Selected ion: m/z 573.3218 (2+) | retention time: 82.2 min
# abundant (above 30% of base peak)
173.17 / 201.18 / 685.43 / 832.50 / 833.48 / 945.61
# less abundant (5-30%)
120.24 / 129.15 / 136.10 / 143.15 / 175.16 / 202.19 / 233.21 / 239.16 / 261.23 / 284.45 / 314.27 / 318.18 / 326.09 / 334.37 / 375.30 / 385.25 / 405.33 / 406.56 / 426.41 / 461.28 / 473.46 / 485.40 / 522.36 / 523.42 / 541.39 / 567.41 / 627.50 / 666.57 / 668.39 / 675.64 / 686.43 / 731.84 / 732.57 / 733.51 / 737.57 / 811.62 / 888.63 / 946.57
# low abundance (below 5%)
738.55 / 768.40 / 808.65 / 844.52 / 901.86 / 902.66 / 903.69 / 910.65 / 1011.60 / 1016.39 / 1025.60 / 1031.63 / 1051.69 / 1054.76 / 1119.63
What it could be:
#1 SLIFYFVTR	very strong
Chemical formula: C57H84N12O13; Calculated mass: 1144.6281 Da; Matched intensity: 67%; Bond coverage: 6 of 8; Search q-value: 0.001; Stretches of unproven order: S1-L2, V7-T8
Identified fragments:
120.24 → imm(F)
136.10 → imm(Y)
173.17 → a2
175.16 → y1
201.18 → b2
314.27 → b3
334.37 → y5-H2O++
375.30 → y3
461.28 → b4
473.46 → y7++
522.36 → y4
523.42 → y4 isotope
668.39 → y5-NH3
685.43 → y5
686.43 → y5 isotope
832.50 → y6
833.48 → y6 isotope
945.61 → y7
946.57 → y7 isotope

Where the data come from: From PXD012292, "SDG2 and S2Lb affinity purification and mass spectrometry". The material is from Arabidopsis thaliana. Sample conditions: material: seedlings; time: 10 days old. Digestion of the proteins employed trypsin. Instrument of acquisition: Orbitrap Fusion. Expect fragment mass errors of up to 0.5 m/z.